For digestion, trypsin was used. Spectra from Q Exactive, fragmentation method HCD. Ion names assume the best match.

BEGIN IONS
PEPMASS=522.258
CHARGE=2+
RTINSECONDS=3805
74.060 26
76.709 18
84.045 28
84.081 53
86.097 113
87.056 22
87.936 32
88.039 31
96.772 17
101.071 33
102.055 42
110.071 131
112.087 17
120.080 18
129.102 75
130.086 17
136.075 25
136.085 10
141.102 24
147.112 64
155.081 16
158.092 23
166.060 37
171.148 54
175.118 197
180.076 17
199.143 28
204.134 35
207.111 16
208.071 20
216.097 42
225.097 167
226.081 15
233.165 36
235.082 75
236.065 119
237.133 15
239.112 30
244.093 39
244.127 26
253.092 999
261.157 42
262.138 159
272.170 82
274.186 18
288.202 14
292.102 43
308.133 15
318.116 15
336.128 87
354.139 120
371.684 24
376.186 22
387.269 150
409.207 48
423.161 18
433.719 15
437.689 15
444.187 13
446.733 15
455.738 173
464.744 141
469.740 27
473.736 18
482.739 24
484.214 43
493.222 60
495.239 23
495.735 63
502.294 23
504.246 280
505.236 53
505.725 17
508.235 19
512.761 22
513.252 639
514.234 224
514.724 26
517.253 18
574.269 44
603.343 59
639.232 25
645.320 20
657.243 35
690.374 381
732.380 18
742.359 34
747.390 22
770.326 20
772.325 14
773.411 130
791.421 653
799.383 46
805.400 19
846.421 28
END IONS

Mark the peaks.
175.118 (y(1)), 274.186 (y(2)), 387.269 (y(3)), 502.294 (y(4)), 603.343 (y(5)), 690.374 (y(6)), 791.421 (y(7)), 464.744 (y(8)^2), 253.092 (b(2)), 354.139 (b(3)), 657.243 (b(6)), 770.326 (b(7)), 158.092 (y(1)-17), 773.411 (y(7)-18), 455.738 (y(8)-18^2), 235.082 (b(2)-18), 336.128 (b(3)-18), 423.161 (b(4)-18), 639.232 (b(6)-18), 88.039 (a(1)), 225.097 (a(2)), 513.252 (precursor-18^2), 239.112 (int(HT)), 74.060 (immonium T), 86.097 (immonium L/I), 110.071 (immonium H), 112.087 (immonium R-17)

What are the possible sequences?
DHTSTDLVR
Confidence in the match: 0.99

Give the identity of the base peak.
m/z: 253.092 | Ion: b(2) | Description: the first 2 residues (DH), charge 1+

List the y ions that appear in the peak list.
y1, y2, y3, y4, y5, y6, y7 and y8.